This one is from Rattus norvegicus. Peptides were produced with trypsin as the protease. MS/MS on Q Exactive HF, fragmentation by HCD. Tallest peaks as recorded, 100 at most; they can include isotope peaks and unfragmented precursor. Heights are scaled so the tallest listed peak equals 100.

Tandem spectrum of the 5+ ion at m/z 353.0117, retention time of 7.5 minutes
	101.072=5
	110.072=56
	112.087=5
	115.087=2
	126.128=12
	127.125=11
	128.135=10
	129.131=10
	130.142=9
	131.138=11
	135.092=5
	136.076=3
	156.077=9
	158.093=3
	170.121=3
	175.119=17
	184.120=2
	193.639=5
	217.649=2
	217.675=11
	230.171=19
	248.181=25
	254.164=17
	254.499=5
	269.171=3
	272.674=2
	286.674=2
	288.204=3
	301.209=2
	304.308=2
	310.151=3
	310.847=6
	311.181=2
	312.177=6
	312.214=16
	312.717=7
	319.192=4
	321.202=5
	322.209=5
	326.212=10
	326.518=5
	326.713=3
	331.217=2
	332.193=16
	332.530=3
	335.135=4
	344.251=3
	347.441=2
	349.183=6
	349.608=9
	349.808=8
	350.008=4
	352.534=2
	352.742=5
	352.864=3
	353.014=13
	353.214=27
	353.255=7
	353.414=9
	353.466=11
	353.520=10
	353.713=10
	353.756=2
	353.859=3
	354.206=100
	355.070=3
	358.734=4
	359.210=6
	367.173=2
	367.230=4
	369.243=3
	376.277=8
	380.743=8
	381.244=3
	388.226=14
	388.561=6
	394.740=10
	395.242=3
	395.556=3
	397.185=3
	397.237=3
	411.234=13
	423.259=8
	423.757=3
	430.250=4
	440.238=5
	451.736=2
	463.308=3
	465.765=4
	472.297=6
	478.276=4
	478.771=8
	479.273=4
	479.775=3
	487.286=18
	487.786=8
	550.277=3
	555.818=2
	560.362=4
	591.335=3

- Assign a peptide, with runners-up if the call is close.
  [TMT6plex]-RPPAHQERPSK[TMT6plex] (confidence 99%)

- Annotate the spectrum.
  y1+ +K[TMT6plex] = 376.277; y2+ +S = 463.308; y3+ +P = 560.362; y4++ +R = 358.734; y5++ +E = 423.259; y6++ +Q = 487.286; y7++ +H = 555.818; y8++ +A = 591.335; b1++ +[TMT6plex]-R = 193.639; b4++ +PPA = 326.212; b5++ +H = 394.740; y6-H2O++ = 478.276; y6-NH3++ = 478.771; prec-NH3^5 = 349.608; prec^5 = 353.014; Q immonium = 101.072; H immonium = 110.072; R-NH3 immonium = 112.087; intact tag = 230.171; reporter ion = 126.128; reporter ion = 127.125; reporter ion = 128.135; reporter ion = 129.131; reporter ion = 130.142; reporter ion = 131.138; b4++ 13C = 326.713; prec-NH3^5 13C = 349.808; prec-NH3^5 13C2 = 350.008; prec^5 13C = 353.214; prec^5 13C2 = 353.414; b5++ 13C = 395.242; y5++ 13C = 423.757; y6-NH3++ 13C = 479.273; y6-NH3++ 13C2 = 479.775; y6++ 13C = 487.786

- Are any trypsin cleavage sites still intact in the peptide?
  Zero missed sites.